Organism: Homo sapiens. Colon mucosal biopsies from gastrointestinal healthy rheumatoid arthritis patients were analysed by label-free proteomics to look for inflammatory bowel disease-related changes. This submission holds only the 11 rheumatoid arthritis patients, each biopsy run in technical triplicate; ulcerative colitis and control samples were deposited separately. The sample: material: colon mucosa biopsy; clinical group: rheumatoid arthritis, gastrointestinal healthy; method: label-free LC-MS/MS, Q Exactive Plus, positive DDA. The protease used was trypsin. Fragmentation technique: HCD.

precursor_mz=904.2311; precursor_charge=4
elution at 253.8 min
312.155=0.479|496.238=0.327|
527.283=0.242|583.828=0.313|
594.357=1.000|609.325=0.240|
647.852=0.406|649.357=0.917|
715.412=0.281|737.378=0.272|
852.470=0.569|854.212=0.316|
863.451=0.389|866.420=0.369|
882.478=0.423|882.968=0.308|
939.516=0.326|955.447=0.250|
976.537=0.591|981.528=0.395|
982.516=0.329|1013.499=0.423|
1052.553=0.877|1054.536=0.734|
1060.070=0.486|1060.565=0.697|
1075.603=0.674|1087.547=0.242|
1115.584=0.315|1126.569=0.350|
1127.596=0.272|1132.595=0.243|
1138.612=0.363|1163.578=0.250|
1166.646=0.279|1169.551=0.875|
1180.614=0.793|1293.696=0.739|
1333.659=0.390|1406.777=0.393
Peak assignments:
715.412: y6
852.470: y7 +H
981.528: y8 +E
1052.553: y9 +A
1180.614: y10 +Q
1293.696: y11 +L
1406.777: y12 +I
882.478: y15++ +EEV
1060.070: y19++
1054.536: b19++
1163.578: y10-NH3
1115.584: y20-NH3++
312.155: b6-NH3++
1060.565: y19++ isotope
Proposed peptide: AEPDVKKLEDQLQGGQLEEVILQAEHELNLAR selected as M+1 (0.90)
Calculated monoisotopic mass: 3611.8795 Da
Backbone bonds with an ion: 10 of 31
Protein: NADH dehydrogenase [ubiquinone] 1 alpha subcomplex subunit 5 (NDUFA5, Q16718)
Protein positions: 61-92
Stretches of unproven order: A1-Q13, G14-L17, E27-R32